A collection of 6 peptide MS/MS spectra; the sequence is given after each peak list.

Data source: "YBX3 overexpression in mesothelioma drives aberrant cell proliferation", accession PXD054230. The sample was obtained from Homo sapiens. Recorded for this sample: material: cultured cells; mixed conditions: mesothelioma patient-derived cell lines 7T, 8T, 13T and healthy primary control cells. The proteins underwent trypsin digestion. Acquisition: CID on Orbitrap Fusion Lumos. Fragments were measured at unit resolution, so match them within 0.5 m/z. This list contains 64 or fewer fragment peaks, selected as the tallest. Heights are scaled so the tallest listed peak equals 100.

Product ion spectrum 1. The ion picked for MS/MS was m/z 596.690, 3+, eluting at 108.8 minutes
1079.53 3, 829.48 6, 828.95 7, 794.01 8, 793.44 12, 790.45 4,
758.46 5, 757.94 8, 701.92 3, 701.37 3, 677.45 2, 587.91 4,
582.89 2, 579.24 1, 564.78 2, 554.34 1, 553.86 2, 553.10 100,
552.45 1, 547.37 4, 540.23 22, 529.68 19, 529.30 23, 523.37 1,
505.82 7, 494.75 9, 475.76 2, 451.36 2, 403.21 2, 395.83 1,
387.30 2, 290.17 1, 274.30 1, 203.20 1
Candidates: {"[+304.2071]-K[+304.2071]IDYSWIAAL": "probable, 90%"}
Theoretical neutral mass: 1787.0479 Da
Explained intensity: 49%
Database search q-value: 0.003
Protein match: WD repeat-containing protein 75 (WDR75, Q8IWA0)
Observed mass: 1787.048 Da
Assigned peaks:
1079.53 3 (?), 829.48 6 (?), 828.95 7 (b9(2+)), 794.01 8 (?), 793.44 12 (b8(2+)), 790.45 4 (?),
758.46 5 (?), 757.94 8 (b7(2+)), 701.92 3 (?), 701.37 3 (b6(2+)), 677.45 2 (?), 587.91 4 (?),
582.89 2 (?), 579.24 1 (?), 564.78 2 (?), 554.34 1 (?), 553.86 2 (?), 553.10 100 (b9(3+)),
552.45 1 (?), 547.37 4 (?), 540.23 22 (?), 529.68 19 (?), 529.30 23 (?), 523.37 1 (?),
505.82 7 (?), 494.75 9 (?), 475.76 2 (?), 451.36 2 (?), 403.21 2 (y7-H2O(2+)), 395.83 1 (?),
387.30 2 (y4), 290.17 1 (?), 274.30 1 (?), 203.20 1 (?)

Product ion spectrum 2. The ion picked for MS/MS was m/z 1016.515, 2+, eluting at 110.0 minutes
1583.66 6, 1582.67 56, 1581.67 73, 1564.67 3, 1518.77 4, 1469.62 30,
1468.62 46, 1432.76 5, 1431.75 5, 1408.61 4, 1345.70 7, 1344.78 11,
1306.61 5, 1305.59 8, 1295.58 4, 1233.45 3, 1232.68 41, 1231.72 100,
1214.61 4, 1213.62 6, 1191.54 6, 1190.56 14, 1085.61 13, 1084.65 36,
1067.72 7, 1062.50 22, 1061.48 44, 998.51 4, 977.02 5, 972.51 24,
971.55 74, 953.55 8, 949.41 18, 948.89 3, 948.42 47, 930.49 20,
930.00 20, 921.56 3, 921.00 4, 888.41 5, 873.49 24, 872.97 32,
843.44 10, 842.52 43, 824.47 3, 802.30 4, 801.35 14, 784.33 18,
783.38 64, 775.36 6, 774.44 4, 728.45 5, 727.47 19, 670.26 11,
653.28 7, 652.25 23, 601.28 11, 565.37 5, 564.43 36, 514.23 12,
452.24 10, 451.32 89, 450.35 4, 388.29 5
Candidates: {"[+42.0106]-MNPESSIFIEDYLK[+304.2071]": "confident, 99%"}
Theoretical neutral mass: 2031.0195 Da
Explained intensity: 86%
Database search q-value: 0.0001
Protein match: Apolipoprotein L2 (APOL2, Q9BQE5)
Observed mass: 2031.015 Da
Assigned peaks:
1583.66 6 (?), 1582.67 56 (b13 13C), 1581.67 73 (b13), 1564.67 3 (b13-NH3), 1518.77 4 (y10), 1469.62 30 (b12 13C),
1468.62 46 (b12), 1432.76 5 (y9 13C), 1431.75 5 (y9), 1408.61 4 (?), 1345.70 7 (y8 13C), 1344.78 11 (y8),
1306.61 5 (b11 13C), 1305.59 8 (b11), 1295.58 4 (?), 1233.45 3 (?), 1232.68 41 (y7 13C), 1231.72 100 (y7),
1214.61 4 (?), 1213.62 6 (y7-H2O), 1191.54 6 (b10 13C), 1190.56 14 (b10), 1085.61 13 (y6 13C), 1084.65 36 (y6),
1067.72 7 (y6-NH3), 1062.50 22 (b9 13C), 1061.48 44 (b9), 998.51 4 (?), 977.02 5 (?), 972.51 24 (y5 13C),
971.55 74 (y5), 953.55 8 (y5-H2O), 949.41 18 (?), 948.89 3 (?), 948.42 47 (b8), 930.49 20 (?),
930.00 20 (y13(2+)), 921.56 3 (?), 921.00 4 (y13-H2O(2+)), 888.41 5 (?), 873.49 24 (?), 872.97 32 (y12(2+)),
843.44 10 (y4 13C), 842.52 43 (y4), 824.47 3 (?), 802.30 4 (b7 13C), 801.35 14 (b7), 784.33 18 (?),
783.38 64 (b7-H2O), 775.36 6 (?), 774.44 4 (?), 728.45 5 (y3 13C), 727.47 19 (y3), 670.26 11 (b6-H2O),
653.28 7 (?), 652.25 23 (?), 601.28 11 (b5), 565.37 5 (y2 13C), 564.43 36 (y2), 514.23 12 (b4),
452.24 10 (y1 13C), 451.32 89 (y1), 450.35 4 (?), 388.29 5 (?)

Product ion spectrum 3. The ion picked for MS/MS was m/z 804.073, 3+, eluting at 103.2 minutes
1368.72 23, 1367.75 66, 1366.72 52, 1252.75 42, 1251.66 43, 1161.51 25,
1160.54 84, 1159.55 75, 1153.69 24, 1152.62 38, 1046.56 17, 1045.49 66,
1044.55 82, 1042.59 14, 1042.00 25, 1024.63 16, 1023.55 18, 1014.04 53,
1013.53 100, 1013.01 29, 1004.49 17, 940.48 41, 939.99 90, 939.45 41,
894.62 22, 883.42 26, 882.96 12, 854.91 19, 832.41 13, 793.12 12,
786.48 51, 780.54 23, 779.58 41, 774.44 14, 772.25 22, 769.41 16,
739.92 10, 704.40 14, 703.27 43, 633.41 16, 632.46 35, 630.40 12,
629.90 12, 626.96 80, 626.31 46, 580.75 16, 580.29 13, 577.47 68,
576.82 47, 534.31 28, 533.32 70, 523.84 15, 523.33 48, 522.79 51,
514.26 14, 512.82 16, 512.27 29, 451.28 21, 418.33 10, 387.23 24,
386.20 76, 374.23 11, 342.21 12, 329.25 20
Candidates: {"[+304.2071]-LTIFDEEVDPDEGLFGPGR": "confident, 99%"}
Theoretical neutral mass: 2409.2025 Da
Explained intensity: 50%
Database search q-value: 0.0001
Protein match: HCLS1-binding protein 3 (HS1BP3, Q53T59)
Observed mass: 2409.197 Da
Assigned peaks:
1368.72 23 (?), 1367.75 66 (?), 1366.72 52 (b9), 1252.75 42 (b8 13C), 1251.66 43 (b8), 1161.51 25 (?),
1160.54 84 (?), 1159.55 75 (y11), 1153.69 24 (b7 13C), 1152.62 38 (b7), 1046.56 17 (?), 1045.49 66 (y10 13C),
1044.55 82 (y10), 1042.59 14 (?), 1042.00 25 (b16(2+)), 1024.63 16 (?), 1023.55 18 (b6), 1014.04 53 (?),
1013.53 100 (?), 1013.01 29 (b15(2+)), 1004.49 17 (?), 940.48 41 (?), 939.99 90 (?), 939.45 41 (b14(2+)),
894.62 22 (b5), 883.42 26 (b13(2+)), 882.96 12 (?), 854.91 19 (b12(2+)), 832.41 13 (y8), 793.12 12 (?),
786.48 51 (?), 780.54 23 (b4 13C), 779.58 41 (b4), 774.44 14 (?), 772.25 22 (?), 769.41 16 (?),
739.92 10 (?), 704.40 14 (y7 13C), 703.27 43 (y7), 633.41 16 (b3 13C), 632.46 35 (b3), 630.40 12 (?),
629.90 12 (y12(2+)), 626.96 80 (?), 626.31 46 (?), 580.75 16 (y11(2+)), 580.29 13 (?), 577.47 68 (?),
576.82 47 (?), 534.31 28 (y5 13C), 533.32 70 (y5), 523.84 15 (?), 523.33 48 (?), 522.79 51 (y10(2+)),
514.26 14 (?), 512.82 16 (?), 512.27 29 (?), 451.28 21 (?), 418.33 10 (b1), 387.23 24 (y4 13C),
386.20 76 (y4), 374.23 11 (?), 342.21 12 (?), 329.25 20 (y3)

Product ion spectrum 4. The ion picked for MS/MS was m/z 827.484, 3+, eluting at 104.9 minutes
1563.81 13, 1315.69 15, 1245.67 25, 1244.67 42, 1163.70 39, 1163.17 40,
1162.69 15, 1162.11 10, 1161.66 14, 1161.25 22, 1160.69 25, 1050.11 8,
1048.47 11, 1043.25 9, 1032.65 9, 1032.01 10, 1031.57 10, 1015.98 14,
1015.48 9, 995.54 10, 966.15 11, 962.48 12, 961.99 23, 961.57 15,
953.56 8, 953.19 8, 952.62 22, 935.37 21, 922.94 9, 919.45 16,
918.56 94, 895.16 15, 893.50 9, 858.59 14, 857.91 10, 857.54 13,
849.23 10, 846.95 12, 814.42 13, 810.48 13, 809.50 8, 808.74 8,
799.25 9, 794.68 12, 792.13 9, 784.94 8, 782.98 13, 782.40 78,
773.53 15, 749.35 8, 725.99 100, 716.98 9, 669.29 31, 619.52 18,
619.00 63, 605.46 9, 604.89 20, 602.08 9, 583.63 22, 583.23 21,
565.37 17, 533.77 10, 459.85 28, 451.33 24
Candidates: {"[+304.2071]-LK[+304.2071]ESVAPVLSVLTEC[+57.0215]AR": "confident, 99%"}
Theoretical neutral mass: 2479.4329 Da
Explained intensity: 23%
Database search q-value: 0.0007
Protein match: Chaperone Ric-8A (RIC8A, Q9NPQ8)
Observed mass: 2479.430 Da
Assigned peaks:
1563.81 13 (?), 1315.69 15 (y12), 1245.67 25 (y11 13C), 1244.67 42 (y11), 1163.70 39 (?), 1163.17 40 (?),
1162.69 15 (?), 1162.11 10 (?), 1161.66 14 (?), 1161.25 22 (?), 1160.69 25 (?), 1050.11 8 (?),
1048.47 11 (y9), 1043.25 9 (?), 1032.65 9 (?), 1032.01 10 (y16(2+)), 1031.57 10 (?), 1015.98 14 (?),
1015.48 9 (?), 995.54 10 (?), 966.15 11 (?), 962.48 12 (?), 961.99 23 (?), 961.57 15 (b3-H2O),
953.56 8 (?), 953.19 8 (?), 952.62 22 (?), 935.37 21 (y8), 922.94 9 (b12(2+)), 919.45 16 (?),
918.56 94 (?), 895.16 15 (?), 893.50 9 (?), 858.59 14 (?), 857.91 10 (?), 857.54 13 (b11-H2O(2+)),
849.23 10 (?), 846.95 12 (?), 814.42 13 (?), 810.48 13 (?), 809.50 8 (?), 808.74 8 (?),
799.25 9 (?), 794.68 12 (?), 792.13 9 (?), 784.94 8 (?), 782.98 13 (?), 782.40 78 (?),
773.53 15 (b9(2+)), 749.35 8 (y6), 725.99 100 (?), 716.98 9 (b8(2+)), 669.29 31 (?), 619.52 18 (?),
619.00 63 (b6(2+)), 605.46 9 (?), 604.89 20 (?), 602.08 9 (?), 583.63 22 (b5(2+)), 583.23 21 (?),
565.37 17 (?), 533.77 10 (b4(2+)), 459.85 28 (?), 451.33 24 (?)

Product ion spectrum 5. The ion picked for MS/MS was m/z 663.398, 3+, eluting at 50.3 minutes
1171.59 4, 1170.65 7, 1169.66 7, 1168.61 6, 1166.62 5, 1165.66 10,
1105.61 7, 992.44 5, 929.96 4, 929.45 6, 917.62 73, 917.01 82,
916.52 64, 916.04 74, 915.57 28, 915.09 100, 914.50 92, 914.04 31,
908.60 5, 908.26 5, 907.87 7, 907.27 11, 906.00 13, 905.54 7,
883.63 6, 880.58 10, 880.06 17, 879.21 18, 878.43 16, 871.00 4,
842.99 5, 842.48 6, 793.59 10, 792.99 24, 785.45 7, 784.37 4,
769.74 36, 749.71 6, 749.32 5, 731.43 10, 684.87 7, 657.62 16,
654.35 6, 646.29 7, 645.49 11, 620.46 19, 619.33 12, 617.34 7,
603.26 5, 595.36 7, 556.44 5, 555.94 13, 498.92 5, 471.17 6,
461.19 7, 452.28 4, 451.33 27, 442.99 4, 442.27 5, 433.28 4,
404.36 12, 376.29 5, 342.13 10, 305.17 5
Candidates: {"[+304.2071]-VSEEENLK[+304.2071]K[+304.2071]": "confident, 99%"}
Theoretical neutral mass: 1987.1771 Da
Explained intensity: 20%
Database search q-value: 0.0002
Protein match: RRP15-like protein (RRP15, Q9Y3B9)
Observed mass: 1987.172 Da
Assigned peaks:
1171.59 4 (?), 1170.65 7 (?), 1169.66 7 (?), 1168.61 6 (?), 1166.62 5 (?), 1165.66 10 (?),
1105.61 7 (b7), 992.44 5 (b6), 929.96 4 (?), 929.45 6 (?), 917.62 73 (?), 917.01 82 (?),
916.52 64 (?), 916.04 74 (?), 915.57 28 (?), 915.09 100 (?), 914.50 92 (?), 914.04 31 (?),
908.60 5 (?), 908.26 5 (?), 907.87 7 (?), 907.27 11 (?), 906.00 13 (?), 905.54 7 (?),
883.63 6 (y2), 880.58 10 (?), 880.06 17 (?), 879.21 18 (?), 878.43 16 (b5), 871.00 4 (?),
842.99 5 (?), 842.48 6 (?), 793.59 10 (?), 792.99 24 (y8(2+)), 785.45 7 (?), 784.37 4 (?),
769.74 36 (b8(2+)), 749.71 6 (?), 749.32 5 (?), 731.43 10 (b4-H2O), 684.87 7 (y6(2+)), 657.62 16 (parent-H2O(3+)),
654.35 6 (?), 646.29 7 (?), 645.49 11 (?), 620.46 19 (b3 or y5(2+)), 619.33 12 (?), 617.34 7 (?),
603.26 5 (?), 595.36 7 (?), 556.44 5 (?), 555.94 13 (y4(2+)), 498.92 5 (y3(2+)), 471.17 6 (?),
461.19 7 (?), 452.28 4 (y1 13C), 451.33 27 (y1), 442.99 4 (?), 442.27 5 (?), 433.28 4 (?),
404.36 12 (b1), 376.29 5 (a1), 342.13 10 (?), 305.17 5 (?)

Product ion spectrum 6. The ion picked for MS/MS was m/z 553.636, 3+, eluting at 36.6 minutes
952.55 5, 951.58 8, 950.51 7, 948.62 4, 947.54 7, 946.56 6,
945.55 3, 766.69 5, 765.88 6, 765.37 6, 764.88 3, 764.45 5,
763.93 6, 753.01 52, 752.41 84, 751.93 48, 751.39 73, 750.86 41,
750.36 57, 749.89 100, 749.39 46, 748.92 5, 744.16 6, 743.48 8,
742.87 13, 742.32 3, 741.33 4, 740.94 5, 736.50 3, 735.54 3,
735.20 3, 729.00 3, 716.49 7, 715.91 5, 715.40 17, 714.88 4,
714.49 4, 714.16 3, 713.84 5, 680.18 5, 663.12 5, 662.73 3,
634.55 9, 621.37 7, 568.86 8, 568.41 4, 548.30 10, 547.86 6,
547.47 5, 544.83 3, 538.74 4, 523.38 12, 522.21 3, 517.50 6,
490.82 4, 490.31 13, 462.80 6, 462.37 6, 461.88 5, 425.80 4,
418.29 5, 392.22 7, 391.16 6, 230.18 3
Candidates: {"[+304.2071]-LK[+304.2071]EQC[+57.0215]GC[+57.0215]R": "probable, 90%"}
Theoretical neutral mass: 1657.8889 Da
Explained intensity: 8%
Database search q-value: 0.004
Protein match: UDP-glucose 4-epimerase (GALE, Q14376)
Observed mass: 1657.886 Da
Assigned peaks:
952.55 5 (?), 951.58 8 (a3), 950.51 7 (?), 948.62 4 (?), 947.54 7 (?), 946.56 6 (?),
945.55 3 (?), 766.69 5 (?), 765.88 6 (?), 765.37 6 (?), 764.88 3 (?), 764.45 5 (?),
763.93 6 (?), 753.01 52 (?), 752.41 84 (?), 751.93 48 (?), 751.39 73 (?), 750.86 41 (?),
750.36 57 (?), 749.89 100 (?), 749.39 46 (?), 748.92 5 (?), 744.16 6 (?), 743.48 8 (?),
742.87 13 (b7(2+)), 742.32 3 (?), 741.33 4 (?), 740.94 5 (?), 736.50 3 (?), 735.54 3 (?),
735.20 3 (?), 729.00 3 (?), 716.49 7 (?), 715.91 5 (?), 715.40 17 (?), 714.88 4 (?),
714.49 4 (?), 714.16 3 (?), 713.84 5 (?), 680.18 5 (y5), 663.12 5 (?), 662.73 3 (?),
634.55 9 (b5(2+)), 621.37 7 (y7(2+)), 568.86 8 (?), 568.41 4 (?), 548.30 10 (?), 547.86 6 (?),
547.47 5 (?), 544.83 3 (?), 538.74 4 (?), 523.38 12 (?), 522.21 3 (?), 517.50 6 (?),
490.82 4 (?), 490.31 13 (b3(2+)), 462.80 6 (?), 462.37 6 (?), 461.88 5 (?), 425.80 4 (?),
418.29 5 (b1), 392.22 7 (y3), 391.16 6 (?), 230.18 3 (?)